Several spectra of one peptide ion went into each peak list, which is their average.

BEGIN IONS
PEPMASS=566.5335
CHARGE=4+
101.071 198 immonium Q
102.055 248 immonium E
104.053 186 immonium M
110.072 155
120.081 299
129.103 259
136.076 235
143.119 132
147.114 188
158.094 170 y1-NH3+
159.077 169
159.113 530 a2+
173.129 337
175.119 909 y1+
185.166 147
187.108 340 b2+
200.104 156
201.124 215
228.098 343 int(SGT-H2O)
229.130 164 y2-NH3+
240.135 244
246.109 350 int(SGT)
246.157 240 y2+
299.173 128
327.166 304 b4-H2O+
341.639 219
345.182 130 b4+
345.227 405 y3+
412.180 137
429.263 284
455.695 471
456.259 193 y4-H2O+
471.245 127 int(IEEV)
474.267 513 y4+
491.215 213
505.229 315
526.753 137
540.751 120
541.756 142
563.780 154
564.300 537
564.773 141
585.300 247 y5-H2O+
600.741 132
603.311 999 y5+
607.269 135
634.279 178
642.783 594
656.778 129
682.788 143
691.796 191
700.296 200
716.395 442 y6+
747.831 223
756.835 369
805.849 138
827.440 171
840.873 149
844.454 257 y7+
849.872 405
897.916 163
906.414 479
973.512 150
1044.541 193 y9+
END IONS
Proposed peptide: VSGTVLADIDTM[Oxidation]AEQIEEVAR
How sure: very strong
Lower-ranked matches: none close
Molecular formula: C94H159N25O37S
Bonds covered: 10 of 20

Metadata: Species: Escherichia coli. Precursor fragmentation: HCD.